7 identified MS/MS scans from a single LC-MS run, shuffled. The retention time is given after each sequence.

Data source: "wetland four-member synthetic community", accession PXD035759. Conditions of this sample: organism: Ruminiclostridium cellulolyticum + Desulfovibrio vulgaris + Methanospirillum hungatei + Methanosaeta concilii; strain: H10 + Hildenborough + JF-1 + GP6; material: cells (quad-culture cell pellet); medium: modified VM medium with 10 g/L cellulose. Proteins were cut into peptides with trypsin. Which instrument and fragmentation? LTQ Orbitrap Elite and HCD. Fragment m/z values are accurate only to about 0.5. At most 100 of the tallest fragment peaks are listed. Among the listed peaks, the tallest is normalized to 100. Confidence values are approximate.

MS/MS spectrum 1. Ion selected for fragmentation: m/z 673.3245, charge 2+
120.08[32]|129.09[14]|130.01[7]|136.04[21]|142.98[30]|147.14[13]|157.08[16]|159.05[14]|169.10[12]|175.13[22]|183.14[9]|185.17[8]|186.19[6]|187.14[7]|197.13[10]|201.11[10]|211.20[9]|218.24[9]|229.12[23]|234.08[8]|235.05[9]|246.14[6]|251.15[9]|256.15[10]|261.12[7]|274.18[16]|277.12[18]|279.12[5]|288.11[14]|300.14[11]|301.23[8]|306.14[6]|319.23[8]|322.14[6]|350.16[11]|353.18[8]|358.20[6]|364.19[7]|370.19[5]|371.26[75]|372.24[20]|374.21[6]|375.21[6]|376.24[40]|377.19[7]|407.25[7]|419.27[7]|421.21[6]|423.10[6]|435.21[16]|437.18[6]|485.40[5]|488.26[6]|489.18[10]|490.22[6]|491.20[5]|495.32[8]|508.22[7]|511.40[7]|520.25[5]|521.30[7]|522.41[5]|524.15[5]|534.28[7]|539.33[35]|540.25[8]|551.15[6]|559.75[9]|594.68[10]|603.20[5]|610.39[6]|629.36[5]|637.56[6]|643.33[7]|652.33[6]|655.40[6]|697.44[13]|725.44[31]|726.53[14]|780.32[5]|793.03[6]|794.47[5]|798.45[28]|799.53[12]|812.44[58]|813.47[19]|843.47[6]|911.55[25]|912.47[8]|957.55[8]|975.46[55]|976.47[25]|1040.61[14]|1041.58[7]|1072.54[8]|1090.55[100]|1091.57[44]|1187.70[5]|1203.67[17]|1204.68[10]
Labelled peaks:
* 129.09 = y1-18
* 136.04 = imm(Y)
* 147.14 = y1
* 159.05 = imm(W)
* 201.11 = y2-17
* 218.24 = y2
* 256.15 = b3
* 319.23 = y3
* 353.18 = b4-18
* 358.20 = y4-18
* 371.26 = b4
* 372.24 = b4 isotope
* 376.24 = y4
* 377.19 = y4 isotope
* 488.26 = y8^2
* 521.30 = y5-18
* 534.28 = b5
* 539.33 = y5
* 540.25 = y5 isotope
* 725.44 = y6
* 726.53 = y6 isotope
* 794.47 = y7-18
* 812.44 = y7
* 813.47 = y7 isotope
* 957.55 = y8-18
* 975.46 = y8
* 976.47 = y8 isotope
* 1072.54 = y9-18
* 1090.55 = y9
* 1091.57 = y9 isotope
* 1203.67 = y10
* 1204.68 = y10 isotope
Possible identities:
1) AAIDYSWYGTAK: 99%
tR = 34.1 min

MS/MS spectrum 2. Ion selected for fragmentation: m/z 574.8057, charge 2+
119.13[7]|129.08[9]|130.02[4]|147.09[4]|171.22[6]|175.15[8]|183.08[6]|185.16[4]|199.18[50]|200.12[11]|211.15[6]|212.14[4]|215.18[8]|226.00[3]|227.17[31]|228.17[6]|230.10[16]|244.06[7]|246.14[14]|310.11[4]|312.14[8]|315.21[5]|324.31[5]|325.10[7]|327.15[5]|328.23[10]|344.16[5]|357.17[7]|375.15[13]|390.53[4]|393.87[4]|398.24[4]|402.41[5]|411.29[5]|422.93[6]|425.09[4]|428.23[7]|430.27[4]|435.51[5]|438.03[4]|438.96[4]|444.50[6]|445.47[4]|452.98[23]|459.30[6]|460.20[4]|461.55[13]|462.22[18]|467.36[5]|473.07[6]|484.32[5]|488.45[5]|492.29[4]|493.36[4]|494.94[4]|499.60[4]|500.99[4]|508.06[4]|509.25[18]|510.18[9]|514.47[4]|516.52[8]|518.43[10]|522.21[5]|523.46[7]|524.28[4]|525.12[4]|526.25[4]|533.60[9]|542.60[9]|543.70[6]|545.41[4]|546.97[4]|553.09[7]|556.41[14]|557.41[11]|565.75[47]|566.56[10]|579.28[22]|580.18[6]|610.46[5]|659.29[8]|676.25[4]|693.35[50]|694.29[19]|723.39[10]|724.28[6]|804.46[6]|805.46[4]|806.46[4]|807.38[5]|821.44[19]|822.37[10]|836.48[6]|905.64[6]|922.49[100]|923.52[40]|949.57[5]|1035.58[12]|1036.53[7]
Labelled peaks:
* 175.15 = y1
* 199.18 = a2
* 227.17 = b2
* 246.14 = y2
* 328.23 = b3
* 357.17 = y3-18
* 375.15 = y3
* 428.23 = a4
* 462.22 = y8^2
* 509.25 = y9-18^2
* 518.43 = y9^2
* 522.21 = y4
* 565.75 = prec-18^2
* 579.28 = y5
* 580.18 = y5 isotope
* 693.35 = y6
* 694.29 = y6 isotope
* 821.44 = y7
* 822.37 = y7 isotope
* 922.49 = y8
* 923.52 = y8 isotope
* 1035.58 = y9
* 1036.53 = y9 isotope
Possible identities:
1) ILTQNGFEAR: 99%
tR = 20.7 min

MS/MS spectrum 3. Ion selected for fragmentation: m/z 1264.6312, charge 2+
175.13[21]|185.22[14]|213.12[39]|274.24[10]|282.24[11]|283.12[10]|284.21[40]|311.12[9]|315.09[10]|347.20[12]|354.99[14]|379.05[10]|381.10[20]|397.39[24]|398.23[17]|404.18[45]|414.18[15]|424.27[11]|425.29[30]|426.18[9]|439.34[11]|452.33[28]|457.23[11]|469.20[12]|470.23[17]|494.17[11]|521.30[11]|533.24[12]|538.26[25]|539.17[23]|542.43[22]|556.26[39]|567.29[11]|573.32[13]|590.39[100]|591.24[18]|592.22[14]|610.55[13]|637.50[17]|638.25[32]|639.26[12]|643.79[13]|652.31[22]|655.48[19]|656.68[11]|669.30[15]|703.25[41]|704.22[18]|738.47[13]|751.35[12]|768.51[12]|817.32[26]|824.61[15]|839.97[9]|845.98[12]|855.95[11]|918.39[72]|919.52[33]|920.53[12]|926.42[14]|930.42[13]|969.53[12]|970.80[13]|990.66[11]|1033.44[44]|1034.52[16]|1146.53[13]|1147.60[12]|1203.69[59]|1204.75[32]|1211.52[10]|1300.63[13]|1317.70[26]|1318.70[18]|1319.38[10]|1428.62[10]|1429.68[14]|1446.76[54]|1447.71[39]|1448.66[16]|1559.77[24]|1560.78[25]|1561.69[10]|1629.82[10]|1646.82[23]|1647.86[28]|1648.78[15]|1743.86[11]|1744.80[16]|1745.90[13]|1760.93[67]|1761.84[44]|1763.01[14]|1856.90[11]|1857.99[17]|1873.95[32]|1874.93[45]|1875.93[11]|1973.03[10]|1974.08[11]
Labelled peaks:
* 175.13 = y1
* 185.22 = a2
* 213.12 = b2
* 284.21 = b3
* 347.20 = y3
* 354.99 = b4
* 404.18 = y4
* 452.33 = b5-17
* 469.20 = b5
* 533.24 = y5
* 538.26 = b6-18
* 556.26 = b6
* 573.32 = y6-17
* 590.39 = y6
* 591.24 = y6 isotope
* 637.50 = b7-18
* 638.25 = b7-17
* 639.26 = b7-17 isotope
* 655.48 = b7
* 703.25 = y7
* 704.22 = y7 isotope
* 751.35 = b8-17
* 768.51 = b8
* 817.32 = y8
* 918.39 = y9
* 919.52 = y9 isotope
* 969.53 = b10
* 1033.44 = y10
* 1034.52 = y10 isotope
* 1146.53 = y11
* 1147.60 = y11 isotope
* 1203.69 = y12
* 1204.75 = y12 isotope
* 1211.52 = b12
* 1300.63 = y13-17
* 1317.70 = y13
* 1318.70 = y13 isotope
* 1428.62 = y14-18
* 1429.68 = y14-17
* 1446.76 = y14
* 1447.71 = y14 isotope
* 1559.77 = y15
* 1560.78 = y15 isotope
* 1629.82 = y16-17
* 1646.82 = y16
* 1647.86 = y16 isotope
* 1743.86 = y17-17
* 1760.93 = y17
* 1761.84 = y17 isotope
* 1856.90 = y18-17
* 1873.95 = y18
* 1874.93 = y18 isotope
* 1973.03 = y19
* 1974.08 = y19 isotope
Possible identities:
1) IVAANSVINSLENGLDTNIGEGGDR: 99%
tR = 51.0 min

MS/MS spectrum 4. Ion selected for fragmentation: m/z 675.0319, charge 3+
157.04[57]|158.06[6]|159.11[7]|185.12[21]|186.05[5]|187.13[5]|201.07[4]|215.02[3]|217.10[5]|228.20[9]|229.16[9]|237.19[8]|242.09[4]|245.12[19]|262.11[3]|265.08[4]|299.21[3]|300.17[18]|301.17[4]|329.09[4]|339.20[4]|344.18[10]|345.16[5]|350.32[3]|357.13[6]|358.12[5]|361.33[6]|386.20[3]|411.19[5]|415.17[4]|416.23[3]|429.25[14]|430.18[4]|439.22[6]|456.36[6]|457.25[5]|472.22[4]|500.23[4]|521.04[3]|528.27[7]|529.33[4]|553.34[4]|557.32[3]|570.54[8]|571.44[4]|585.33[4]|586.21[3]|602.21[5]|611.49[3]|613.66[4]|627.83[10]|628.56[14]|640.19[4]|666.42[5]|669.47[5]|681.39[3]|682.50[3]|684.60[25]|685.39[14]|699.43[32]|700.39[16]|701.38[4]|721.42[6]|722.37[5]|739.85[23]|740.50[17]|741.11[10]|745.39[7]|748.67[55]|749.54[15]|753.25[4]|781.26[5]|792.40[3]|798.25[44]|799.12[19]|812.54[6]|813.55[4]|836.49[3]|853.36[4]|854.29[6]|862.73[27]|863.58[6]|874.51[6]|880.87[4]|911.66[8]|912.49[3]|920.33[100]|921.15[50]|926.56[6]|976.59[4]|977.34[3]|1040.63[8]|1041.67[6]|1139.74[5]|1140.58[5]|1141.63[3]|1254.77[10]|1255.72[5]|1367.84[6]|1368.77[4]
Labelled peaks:
* 157.04 = a2
* 185.12 = b2
* 245.12 = y2-17
* 262.11 = y2
* 300.17 = b3
* 411.19 = b4-18
* 429.25 = b4
* 430.18 = b4 isotope
* 528.27 = b5
* 570.54 = y10^2
* 585.33 = y5-17
* 627.83 = y11^2
* 681.39 = y6-18
* 684.60 = y12^2
* 699.43 = y6
* 700.39 = y6 isotope
* 739.85 = y13-17^2 or y13-18^2
* 748.67 = y13^2
* 798.25 = y14^2
* 812.54 = y7
* 862.73 = y15^2
* 920.33 = y16^2
* 926.56 = y8
* 976.59 = y17^2
* 1040.63 = y9
* 1041.67 = y9 isotope
* 1139.74 = y10
* 1254.77 = y11
* 1255.72 = y11 isotope
* 1367.84 = y12
* 1368.77 = y12 isotope
Possible identities:
1) ALDEVQLDVNNLPARLDK: 99%
tR = 42.6 min

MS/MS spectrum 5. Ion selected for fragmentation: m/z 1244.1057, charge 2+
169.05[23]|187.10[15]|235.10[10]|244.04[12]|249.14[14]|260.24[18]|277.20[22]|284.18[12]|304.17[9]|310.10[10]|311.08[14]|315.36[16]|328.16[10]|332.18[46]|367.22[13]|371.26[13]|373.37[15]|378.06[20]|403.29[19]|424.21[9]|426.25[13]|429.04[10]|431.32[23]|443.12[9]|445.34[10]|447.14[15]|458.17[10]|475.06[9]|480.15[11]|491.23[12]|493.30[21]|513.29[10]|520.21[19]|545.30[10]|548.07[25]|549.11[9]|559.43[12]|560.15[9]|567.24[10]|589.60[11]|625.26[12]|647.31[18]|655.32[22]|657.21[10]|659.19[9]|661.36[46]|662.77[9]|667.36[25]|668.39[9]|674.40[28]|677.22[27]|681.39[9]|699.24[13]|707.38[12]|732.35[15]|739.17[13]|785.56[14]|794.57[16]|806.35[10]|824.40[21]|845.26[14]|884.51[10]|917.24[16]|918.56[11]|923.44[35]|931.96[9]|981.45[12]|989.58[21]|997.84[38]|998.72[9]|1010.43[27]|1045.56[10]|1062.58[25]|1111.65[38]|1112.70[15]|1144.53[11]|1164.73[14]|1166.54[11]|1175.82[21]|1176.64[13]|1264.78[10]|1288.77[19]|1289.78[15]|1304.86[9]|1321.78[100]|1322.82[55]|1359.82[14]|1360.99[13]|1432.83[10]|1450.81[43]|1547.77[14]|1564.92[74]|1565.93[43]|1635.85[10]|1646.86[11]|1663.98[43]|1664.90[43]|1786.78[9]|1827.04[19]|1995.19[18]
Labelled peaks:
* 249.14 = a2
* 260.24 = y2
* 277.20 = b2
* 373.37 = y3
* 493.30 = b4
* 661.36 = b6
* 667.36 = y5
* 668.39 = y5 isotope
* 806.35 = b7-18
* 824.40 = b7
* 923.44 = b8
* 997.84 = y17^2
* 1111.65 = y9
* 1112.70 = y9 isotope
* 1166.54 = b10
* 1321.78 = y11
* 1322.82 = y11 isotope
* 1432.83 = y12-18
* 1450.81 = y12
* 1564.92 = y13
* 1565.93 = y13 isotope
* 1646.86 = y14-17
* 1663.98 = y14
* 1664.90 = y14 isotope
* 1827.04 = y15
* 1995.19 = y17
Possible identities:
1) FETDPAYVNEPITNNDFFIIK: 99%
tR = 51.1 min

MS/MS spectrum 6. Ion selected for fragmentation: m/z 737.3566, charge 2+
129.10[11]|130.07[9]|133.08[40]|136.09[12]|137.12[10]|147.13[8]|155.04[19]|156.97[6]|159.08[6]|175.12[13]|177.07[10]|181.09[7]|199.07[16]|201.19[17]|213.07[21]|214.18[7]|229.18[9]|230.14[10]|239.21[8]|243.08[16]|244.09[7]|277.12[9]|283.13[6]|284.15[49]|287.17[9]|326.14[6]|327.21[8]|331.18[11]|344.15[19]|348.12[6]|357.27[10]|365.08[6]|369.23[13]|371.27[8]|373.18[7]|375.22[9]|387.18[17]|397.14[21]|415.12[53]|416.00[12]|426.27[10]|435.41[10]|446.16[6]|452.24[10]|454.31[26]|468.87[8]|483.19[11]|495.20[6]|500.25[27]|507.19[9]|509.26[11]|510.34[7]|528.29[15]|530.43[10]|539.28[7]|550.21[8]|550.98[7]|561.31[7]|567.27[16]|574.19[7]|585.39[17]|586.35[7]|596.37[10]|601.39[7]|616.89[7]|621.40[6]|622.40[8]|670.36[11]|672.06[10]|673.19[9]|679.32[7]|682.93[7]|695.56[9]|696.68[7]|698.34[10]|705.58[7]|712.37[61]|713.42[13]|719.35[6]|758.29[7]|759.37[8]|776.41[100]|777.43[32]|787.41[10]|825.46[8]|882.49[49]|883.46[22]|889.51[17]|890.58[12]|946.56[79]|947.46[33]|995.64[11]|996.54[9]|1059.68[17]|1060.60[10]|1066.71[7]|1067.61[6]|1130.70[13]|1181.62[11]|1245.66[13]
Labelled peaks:
* 175.12 = y1
* 201.19 = a2
* 229.18 = b2
* 326.14 = b3-18
* 344.15 = b3
* 387.18 = a4
* 397.14 = b4-18
* 415.12 = b4
* 416.00 = b4 isotope
* 435.41 = y3
* 500.25 = a5
* 528.29 = b5
* 530.43 = y9^2
* 550.21 = y4
* 567.27 = b6-18
* 585.39 = b6
* 586.35 = b6 isotope
* 670.36 = a7
* 672.06 = y12^2
* 679.32 = y5
* 698.34 = b7
* 759.37 = y6-17
* 776.41 = y6
* 777.43 = y6 isotope
* 889.51 = y7
* 946.56 = y8
* 947.46 = y8 isotope
* 1059.68 = y9
* 1060.60 = y9 isotope
* 1130.70 = y10
* 1245.66 = y11
Possible identities:
1) MPDAIGIPEDM(ox)LR: 99%
tR = 38.6 min

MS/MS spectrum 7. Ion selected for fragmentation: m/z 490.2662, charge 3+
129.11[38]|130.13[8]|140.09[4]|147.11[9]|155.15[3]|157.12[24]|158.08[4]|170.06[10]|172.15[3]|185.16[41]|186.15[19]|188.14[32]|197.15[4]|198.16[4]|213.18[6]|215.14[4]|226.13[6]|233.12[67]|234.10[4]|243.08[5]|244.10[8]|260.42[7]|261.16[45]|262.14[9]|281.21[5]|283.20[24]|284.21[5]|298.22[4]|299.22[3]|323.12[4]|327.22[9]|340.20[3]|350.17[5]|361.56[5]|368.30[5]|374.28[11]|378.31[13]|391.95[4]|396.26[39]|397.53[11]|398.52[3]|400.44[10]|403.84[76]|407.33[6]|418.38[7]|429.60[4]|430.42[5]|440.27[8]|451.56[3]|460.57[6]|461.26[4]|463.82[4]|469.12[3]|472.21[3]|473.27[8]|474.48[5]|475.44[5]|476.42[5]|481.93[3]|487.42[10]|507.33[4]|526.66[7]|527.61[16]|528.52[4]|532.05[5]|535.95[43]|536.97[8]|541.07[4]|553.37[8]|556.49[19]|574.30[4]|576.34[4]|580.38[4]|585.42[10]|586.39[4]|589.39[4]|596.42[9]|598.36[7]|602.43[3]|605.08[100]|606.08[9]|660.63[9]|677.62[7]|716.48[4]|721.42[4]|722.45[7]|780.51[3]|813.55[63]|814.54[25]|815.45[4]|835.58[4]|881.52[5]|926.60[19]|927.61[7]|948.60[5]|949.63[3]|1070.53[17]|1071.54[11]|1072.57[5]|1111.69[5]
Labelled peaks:
* 129.11 = y1-18
* 147.11 = y1
* 233.12 = a2
* 261.16 = b2 or y2
* 340.20 = b3-18
* 374.28 = y3
* 403.84 = y11^3
* 407.33 = y7^2
* 463.82 = y8^2
* 487.42 = y4
* 556.49 = y10^2
* 585.42 = y5-17
* 586.39 = y5-17 isotope
* 602.43 = y5
* 605.08 = y11^2 or b11^2
* 660.63 = y12-18^2
* 716.48 = y6
* 813.55 = y7
* 814.54 = y7 isotope
* 926.60 = y8
* 927.61 = y8 isotope
* 1111.69 = y10
Possible identities:
1) MEPGKLPNDILNK: 99%
tR = 29.5 min